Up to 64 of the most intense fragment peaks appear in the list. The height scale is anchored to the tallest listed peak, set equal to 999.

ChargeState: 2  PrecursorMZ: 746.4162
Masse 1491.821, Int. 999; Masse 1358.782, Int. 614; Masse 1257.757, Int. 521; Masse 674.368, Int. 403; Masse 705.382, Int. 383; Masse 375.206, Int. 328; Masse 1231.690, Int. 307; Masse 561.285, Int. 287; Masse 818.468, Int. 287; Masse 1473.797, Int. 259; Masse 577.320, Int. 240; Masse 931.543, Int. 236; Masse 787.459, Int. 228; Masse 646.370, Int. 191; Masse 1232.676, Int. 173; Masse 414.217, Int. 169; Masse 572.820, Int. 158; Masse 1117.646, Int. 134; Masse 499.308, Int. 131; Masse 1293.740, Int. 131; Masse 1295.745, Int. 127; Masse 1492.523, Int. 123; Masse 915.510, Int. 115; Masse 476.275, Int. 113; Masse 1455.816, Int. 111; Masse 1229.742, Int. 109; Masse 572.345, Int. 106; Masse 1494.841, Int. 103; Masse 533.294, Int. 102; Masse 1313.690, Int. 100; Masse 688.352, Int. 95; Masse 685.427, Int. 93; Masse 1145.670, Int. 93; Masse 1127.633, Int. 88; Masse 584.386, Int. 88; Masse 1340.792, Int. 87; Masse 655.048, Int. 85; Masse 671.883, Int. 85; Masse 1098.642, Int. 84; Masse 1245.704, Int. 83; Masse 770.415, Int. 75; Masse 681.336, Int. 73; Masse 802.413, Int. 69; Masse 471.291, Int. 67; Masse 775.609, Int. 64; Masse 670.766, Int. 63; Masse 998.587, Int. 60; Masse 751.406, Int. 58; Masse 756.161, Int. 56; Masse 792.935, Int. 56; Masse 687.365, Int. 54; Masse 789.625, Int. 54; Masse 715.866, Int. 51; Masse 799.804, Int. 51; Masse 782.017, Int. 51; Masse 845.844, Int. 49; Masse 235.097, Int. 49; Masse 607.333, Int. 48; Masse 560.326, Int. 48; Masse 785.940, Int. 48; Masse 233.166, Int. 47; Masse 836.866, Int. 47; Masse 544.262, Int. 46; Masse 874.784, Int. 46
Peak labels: y2 +TD at 235.097; y4 +KI at 476.275; y5 +T at 577.320; y6 +Q at 705.382; y7 +I at 818.468; y8 +L at 931.543; y9 +W at 1117.646; y10 +N at 1231.690; b3 +FIN at 375.206; b4 +W at 561.285; b5 +L at 674.368; b6 +I at 787.459; b7 +Q at 915.510; b9^2 +TK at 572.820; b10 +I at 1257.757; b11 +T at 1358.782; y6-H2O at 687.365; y6-NH3 at 688.352; y10-H2O^2 at 607.333; b4-NH3 at 544.262; b6-NH3 at 770.415; b9-NH3 at 1127.633; b11-H2O at 1340.792; a2 at 233.166; a4 at 533.294; a5 at 646.370; a10 at 1229.742; precursor at 1491.821; INW internal at 414.217; IQTK internal at 471.291; y10 iso1 at 1232.676
Candidates, best first:
* FINWLIQTKITD - 0.99
Chemical formula: C71H110N16O19
Monoisotopic mass: 1490.8133 Da
Precursor mass error: +3.0 ppm
Matched intensity: 71%
Bonds covered: 10 of 11
Protein: Pro-glucagon (GCG, P01275)
Residues: 167-178
Taxon: Homo sapiens
Measured neutral mass: 1490.818 Da

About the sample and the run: The specimen is from Homo sapiens. Experimental condition: material: pancreatic islets; clinical group: non-diabetic donor; treatment: none (untreated); extract: HLA class I-bound peptides (W6/32 immunoprecipitation). These are peptides measured without any protease digest. The data come from timsTOF SCP.